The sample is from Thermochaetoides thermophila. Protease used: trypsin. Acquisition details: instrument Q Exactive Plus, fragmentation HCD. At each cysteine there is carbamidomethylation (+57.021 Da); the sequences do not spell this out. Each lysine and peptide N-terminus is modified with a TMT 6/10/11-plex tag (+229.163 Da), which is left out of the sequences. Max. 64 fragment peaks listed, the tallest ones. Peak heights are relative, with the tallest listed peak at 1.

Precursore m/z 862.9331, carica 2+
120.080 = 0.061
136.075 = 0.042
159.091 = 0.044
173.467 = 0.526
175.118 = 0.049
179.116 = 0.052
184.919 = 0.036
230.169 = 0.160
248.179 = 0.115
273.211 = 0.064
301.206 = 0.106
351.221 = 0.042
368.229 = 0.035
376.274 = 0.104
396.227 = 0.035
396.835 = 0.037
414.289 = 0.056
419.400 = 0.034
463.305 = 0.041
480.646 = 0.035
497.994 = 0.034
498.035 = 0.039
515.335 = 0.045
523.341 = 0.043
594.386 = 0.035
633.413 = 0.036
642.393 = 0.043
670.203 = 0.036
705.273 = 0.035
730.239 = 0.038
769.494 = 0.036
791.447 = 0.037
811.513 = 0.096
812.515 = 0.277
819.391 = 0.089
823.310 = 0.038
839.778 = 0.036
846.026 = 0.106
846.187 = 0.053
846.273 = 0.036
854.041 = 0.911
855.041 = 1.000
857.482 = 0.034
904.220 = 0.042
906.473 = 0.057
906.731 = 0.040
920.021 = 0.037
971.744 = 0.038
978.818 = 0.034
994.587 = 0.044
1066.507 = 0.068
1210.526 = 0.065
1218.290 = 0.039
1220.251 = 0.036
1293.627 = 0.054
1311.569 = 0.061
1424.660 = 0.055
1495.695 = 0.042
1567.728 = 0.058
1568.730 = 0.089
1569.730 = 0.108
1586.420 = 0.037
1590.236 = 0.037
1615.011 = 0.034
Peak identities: y1 +R (175.12) | y6 (819.39) | y9 +FED (1210.53) | y10 +T (1311.57) | y11 +L (1424.66) | b1 +A (301.21) | b2 +L (414.29) | b3 +T (515.34) | b5 +FE (791.45) | b6 +D (906.47) | b7 +C (1066.51) | b9 +VQ (1293.63) | a1 (273.21) | immonium F (120.08) | immonium W (159.09) | whole tag (230.17)
Candidate: ALTFEDCVQWAR (0.99)
Mods: only the fixed ones
Elemental formula: C74[13C]4H118N19[15N]O22S
Bond coverage: 8 of 11
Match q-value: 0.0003
Protein's organism: Chaetomium thermophilum
Measured neutral mass: 1723.852 Da
Residues the ladder does not order: F4-E5, V8-Q9, W10-A11